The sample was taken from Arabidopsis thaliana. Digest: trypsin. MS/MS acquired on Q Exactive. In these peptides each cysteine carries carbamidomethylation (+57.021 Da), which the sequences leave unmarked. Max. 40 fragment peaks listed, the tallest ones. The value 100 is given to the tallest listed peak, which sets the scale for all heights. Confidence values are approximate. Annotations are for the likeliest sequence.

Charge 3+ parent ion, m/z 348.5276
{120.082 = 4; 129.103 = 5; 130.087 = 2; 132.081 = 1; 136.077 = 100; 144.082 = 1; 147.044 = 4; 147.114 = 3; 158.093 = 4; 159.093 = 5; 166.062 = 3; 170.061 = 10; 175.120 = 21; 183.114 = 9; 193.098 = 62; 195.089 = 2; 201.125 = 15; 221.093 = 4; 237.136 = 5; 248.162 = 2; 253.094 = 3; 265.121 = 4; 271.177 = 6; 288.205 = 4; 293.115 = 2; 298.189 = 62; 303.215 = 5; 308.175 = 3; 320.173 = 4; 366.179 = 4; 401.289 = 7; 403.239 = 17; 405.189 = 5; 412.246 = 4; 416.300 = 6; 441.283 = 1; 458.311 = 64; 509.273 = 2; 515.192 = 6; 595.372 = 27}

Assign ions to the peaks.
175.120 [y1 +R], 288.205 [y2 +I], 401.289 [y3 +L], 458.311 [y4 +G], 595.372 [y5 +H], 298.189 [y5 2+], 412.246 [y7 2+ +EV], 221.093 [b2 +GY], 158.093 [y1-NH3], 271.177 [y2-NH3], 441.283 [y4-NH3], 403.239 [y7-H2O 2+], 193.098 [a2], 195.089 [internal-HG], 237.136 [internal-VH], 265.121 [internal-YE-CO], 293.115 [internal-YE], 308.175 [internal-HGL], 366.179 [internal-EVH], 136.077 [immonium Y]

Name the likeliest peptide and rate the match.
#1 GYEVHGLIR	99%

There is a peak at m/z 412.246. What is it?
The m/z 412.246 peak is y7 2+, meaning the last 7 residues (EVHGLIR), charge 2+.

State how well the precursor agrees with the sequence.
m/z (calc) = 348.5259; error = +4.8 ppm.

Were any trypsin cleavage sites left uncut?
No missed cleavages.

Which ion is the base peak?
The signal at m/z 136.077 corresponds to immonium Y, namely the immonium ion of tyrosine.